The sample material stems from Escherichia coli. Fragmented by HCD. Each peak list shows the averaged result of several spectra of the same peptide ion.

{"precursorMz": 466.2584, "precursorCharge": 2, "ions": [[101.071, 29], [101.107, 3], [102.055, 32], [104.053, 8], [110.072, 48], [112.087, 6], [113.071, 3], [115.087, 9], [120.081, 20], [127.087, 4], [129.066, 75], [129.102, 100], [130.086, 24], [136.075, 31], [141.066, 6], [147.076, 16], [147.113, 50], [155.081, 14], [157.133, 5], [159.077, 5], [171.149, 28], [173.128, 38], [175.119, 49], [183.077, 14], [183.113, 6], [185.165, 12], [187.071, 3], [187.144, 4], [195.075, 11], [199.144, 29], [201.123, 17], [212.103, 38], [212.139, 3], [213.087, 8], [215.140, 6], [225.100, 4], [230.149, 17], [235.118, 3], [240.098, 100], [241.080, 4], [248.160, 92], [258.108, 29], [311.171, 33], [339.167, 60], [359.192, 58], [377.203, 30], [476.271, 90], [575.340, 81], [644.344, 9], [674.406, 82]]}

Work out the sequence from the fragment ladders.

The precursor at m/z 466.2584, charge 2+, has a neutral mass of 930.502 Da.

y series, read from the C-terminus, starting from water plus a proton (19.018):
y1 147.113: +128.095 = K
y2 248.160: +101.047 = T
y3 377.203: +129.043 = E
y4 476.271: +99.068 = V
y5 575.340: +99.069 = V
y6 674.406: +99.066 = V
End of the y ladder to MH+: 257.10 = possibly A + W, or E + Q

These steps get as far as <257.10>VVVETK, leaving the gaps open.

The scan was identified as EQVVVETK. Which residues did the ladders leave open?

- EQ: calculated 257.101, observed 257.10
Calculated mass 930.502 Da; observed 930.502 Da.

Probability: 99%
Fragment annotation: 147.11: y1 | 248.16: y2 | 377.20: y3 | 476.27: y4 | 575.34: y5 | 674.41: y6 | 258.11: b2 | 129.10: y1-18 | 130.09: y1-17 | 230.15: y2-18 | 359.19: y3-18 | 240.10: b2-18 | 241.08: b2-17 | 339.17: b3-18 | 102.06: a1 | 171.15: int. VV-28 | 199.14: int. VV | 101.07: immonium Q | 101.11: immonium K